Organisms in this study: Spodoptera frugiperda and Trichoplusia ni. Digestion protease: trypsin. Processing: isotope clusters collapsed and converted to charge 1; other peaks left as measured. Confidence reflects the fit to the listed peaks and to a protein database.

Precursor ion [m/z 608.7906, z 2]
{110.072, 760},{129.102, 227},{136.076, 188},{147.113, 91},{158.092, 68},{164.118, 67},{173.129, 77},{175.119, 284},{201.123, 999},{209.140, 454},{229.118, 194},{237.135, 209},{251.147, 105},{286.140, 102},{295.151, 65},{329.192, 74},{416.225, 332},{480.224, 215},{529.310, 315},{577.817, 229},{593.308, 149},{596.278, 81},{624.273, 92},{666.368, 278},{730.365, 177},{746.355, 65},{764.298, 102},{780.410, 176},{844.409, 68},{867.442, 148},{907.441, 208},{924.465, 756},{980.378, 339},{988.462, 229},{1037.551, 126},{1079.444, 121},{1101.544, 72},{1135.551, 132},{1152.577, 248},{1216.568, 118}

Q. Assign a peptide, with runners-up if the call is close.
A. DIGSNHLSAM[+15.9949]R, probability 99%

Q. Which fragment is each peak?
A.
201.123	a2
110.072	imm H
924.465	y9-64
416.225	y4-64
529.310	y5-64
175.119	y1
666.368	y6-64
988.462	y9
480.224	y4
229.118	b2
730.365	y6
780.410	y7-64
593.308	y5
867.442	y8-64
1037.551	y10-64
1216.568	parent
286.140	b3
624.273	b6
596.278	a6
329.192	y3-64
1101.544	y10
844.409	y7
158.092	y1-17

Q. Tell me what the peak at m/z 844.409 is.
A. m/z 844.409 is labelled y7, which refers to the last 7 residues (NHLSAMR), charge 1+.

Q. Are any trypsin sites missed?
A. Count: 0.